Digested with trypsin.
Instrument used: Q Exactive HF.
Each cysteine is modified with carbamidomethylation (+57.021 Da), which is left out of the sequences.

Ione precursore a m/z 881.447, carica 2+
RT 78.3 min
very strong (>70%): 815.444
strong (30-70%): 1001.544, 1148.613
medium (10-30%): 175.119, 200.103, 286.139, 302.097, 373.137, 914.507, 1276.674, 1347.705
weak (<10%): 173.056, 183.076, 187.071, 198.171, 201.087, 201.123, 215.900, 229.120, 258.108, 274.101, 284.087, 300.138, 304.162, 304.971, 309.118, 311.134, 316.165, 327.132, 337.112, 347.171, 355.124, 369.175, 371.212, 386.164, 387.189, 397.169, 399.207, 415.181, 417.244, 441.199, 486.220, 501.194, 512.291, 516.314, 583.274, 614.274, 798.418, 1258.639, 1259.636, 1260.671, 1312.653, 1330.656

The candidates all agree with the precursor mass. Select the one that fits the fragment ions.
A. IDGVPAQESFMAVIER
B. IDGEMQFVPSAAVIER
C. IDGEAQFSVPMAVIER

IDGEAQFSVPMAVIER, option C.

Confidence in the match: 0.99
Annotation: 175.119 (y1 +R), 304.162 (y2 +E), 417.244 (y3 +I), 516.314 (y4 +V), 815.444 (y7 +PMA), 914.507 (y8 +V), 1001.544 (y9 +S), 1148.613 (y10 +F), 1276.674 (y11 +Q), 1347.705 (y12 +A), 229.120 (b2 +ID), 286.139 (b3 +G), 415.181 (b4 +E), 486.220 (b5 +A), 614.274 (b6 +Q), 798.418 (y7-NH3), 1259.636 (y11-NH3), 397.169 (b4-H2O), 201.123 (a2), 387.189 (a4), 173.056 (int(DG)), 183.076 (int(EA-H2O)), 187.071 (int(GE)), 200.103 (int(AQ)), 201.087 (int(EA)), 258.108 (int(GEA)), 284.087 (int(DGE-H2O)), 300.138 (int(PMA)), 302.097 (int(DGE)), 347.171 (int(AQF)), 373.137 (int(DGEA)), 386.164 (int(GEAQ)), 399.207 (int(VPMA)), 512.291 (int(PMAVI))